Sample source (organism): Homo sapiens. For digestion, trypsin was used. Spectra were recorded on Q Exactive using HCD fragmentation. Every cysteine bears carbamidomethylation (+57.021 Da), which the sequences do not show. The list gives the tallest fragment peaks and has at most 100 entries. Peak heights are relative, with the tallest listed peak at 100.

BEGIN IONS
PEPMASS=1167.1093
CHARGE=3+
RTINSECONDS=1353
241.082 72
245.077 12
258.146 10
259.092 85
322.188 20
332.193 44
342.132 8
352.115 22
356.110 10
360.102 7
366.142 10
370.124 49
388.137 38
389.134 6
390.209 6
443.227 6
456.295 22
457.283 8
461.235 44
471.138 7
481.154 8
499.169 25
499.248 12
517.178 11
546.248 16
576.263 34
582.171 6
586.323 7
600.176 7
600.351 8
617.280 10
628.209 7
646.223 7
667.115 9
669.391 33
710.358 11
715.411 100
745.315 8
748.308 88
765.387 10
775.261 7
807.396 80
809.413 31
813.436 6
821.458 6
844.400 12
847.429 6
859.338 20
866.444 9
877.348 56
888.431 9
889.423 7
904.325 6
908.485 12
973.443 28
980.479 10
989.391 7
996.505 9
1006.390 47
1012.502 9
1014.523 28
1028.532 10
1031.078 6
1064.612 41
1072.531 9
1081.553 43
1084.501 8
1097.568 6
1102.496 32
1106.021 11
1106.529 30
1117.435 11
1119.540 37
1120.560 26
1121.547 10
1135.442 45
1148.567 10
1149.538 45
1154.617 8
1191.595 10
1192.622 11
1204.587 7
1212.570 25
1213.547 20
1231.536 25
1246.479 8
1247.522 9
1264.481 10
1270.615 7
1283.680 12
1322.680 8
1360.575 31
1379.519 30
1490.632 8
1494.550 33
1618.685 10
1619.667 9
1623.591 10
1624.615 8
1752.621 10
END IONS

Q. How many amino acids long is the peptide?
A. Its length is 29 residues.

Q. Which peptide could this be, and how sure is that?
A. NLKTEEEEEEEEEEEEDDEEEEGDDEGQK
Confidence: 0.99

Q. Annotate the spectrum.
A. y7 at 748.31, y8 at 877.35, int. EEE-18 at 370.12, y9 at 1006.39, y10 at 1135.44, y3 at 332.19, y4 at 461.24, int. EEE at 388.14, y5 at 576.26, y13 at 1494.55, b9 at 1102.50, b11 at 1360.58, y12 at 1379.52, b8 at 973.44, b10 at 1231.54, y8-18 at 859.34, b7 at 844.40, int. EEEE at 517.18, y10-18 at 1117.44, y14 at 1623.59, y2-17 at 258.15, y11 at 1264.48, y15 at 1752.62, b13 at 1618.69, y7-17^2+ at 366.14, b12^2+ at 745.32, b4 at 457.28, y11-18 at 1246.48, b5 at 586.32, int. EDD at 360.10, y4-18 at 443.23